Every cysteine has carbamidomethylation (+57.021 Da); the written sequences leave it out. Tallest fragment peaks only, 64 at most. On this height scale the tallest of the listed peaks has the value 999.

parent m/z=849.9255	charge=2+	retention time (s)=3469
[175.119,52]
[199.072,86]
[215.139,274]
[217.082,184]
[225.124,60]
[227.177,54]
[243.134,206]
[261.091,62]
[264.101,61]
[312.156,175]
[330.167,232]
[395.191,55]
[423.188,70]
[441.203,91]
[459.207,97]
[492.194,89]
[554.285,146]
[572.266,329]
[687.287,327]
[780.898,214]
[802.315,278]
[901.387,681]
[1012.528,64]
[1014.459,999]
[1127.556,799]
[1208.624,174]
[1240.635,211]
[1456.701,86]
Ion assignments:
175.119: y1
199.072: int(SE-H2O)
215.139: a2
217.082: int(SE)
225.124: b2-H2O
227.177: int(LI)
243.134: b2
312.156: b3-H2O
330.167: b3
441.203: b4-H2O
459.207: b4
554.285: b5-H2O
572.266: y4
687.287: y5
802.315: y6
901.387: y7
1014.459: y8
1127.556: y9
1240.635: y10
1456.701: y12
Hits:
- ELSELIIVDDMHER | 0.99
Mass error: +4.1 ppm
Bonds covered: 10 of 13
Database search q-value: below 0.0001
Protein's organism: Brucella abortus
Neutral mass: 1697.836 Da

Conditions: Species of origin: Brucella abortus. The digesting enzyme was trypsin. The spectra were recorded on Q Exactive.